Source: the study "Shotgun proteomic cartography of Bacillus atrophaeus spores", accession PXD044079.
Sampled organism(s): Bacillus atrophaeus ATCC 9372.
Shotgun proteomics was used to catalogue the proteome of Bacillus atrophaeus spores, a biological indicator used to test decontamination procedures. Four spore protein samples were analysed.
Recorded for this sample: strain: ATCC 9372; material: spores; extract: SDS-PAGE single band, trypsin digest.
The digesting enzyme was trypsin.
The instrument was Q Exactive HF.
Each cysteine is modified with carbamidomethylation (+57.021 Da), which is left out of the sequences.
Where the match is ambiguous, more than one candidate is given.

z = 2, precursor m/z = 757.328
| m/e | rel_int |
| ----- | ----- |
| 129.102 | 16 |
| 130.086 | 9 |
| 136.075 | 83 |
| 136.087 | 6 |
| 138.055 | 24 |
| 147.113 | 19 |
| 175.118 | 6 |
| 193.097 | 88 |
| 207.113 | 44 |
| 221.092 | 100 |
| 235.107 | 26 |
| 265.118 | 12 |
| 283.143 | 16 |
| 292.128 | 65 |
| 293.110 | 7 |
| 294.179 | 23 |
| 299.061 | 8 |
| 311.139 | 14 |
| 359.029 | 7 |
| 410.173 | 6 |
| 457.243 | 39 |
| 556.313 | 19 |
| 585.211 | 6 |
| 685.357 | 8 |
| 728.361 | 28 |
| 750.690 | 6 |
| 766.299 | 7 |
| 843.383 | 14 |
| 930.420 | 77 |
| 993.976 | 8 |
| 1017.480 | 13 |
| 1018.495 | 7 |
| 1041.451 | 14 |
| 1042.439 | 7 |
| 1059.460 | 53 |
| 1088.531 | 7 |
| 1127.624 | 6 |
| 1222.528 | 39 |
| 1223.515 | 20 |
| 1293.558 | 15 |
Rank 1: GYAYESDGDVYFK - 99%
Explained intensity: 85%
Cleavages seen: 10 of 12
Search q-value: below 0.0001
Source protein: Cysteine--tRNA ligase (cysS, A0ABM5M3E5)
Protein positions: 133-145
Order not shown by the fragments: G1-Y2, G8-D9
Annotated peaks:
129.102 → y1-H2O
130.086 → y1-NH3
136.075 → imm Y
147.113 → y1
193.097 → a2
207.113 → int(YA-CO)
221.092 → b2
235.107 → int(YA)
265.118 → int(YE-CO)
283.143 → int(YF-CO)
292.128 → b3
293.110 → int(YE)
294.179 → y2
311.139 → int(YF)
457.243 → y3
556.313 → y4
728.361 → y6
843.383 → y7
930.420 → y8
1041.451 → y9-H2O
1042.439 → y9-NH3
1059.460 → y9
1222.528 → y10
1293.558 → y11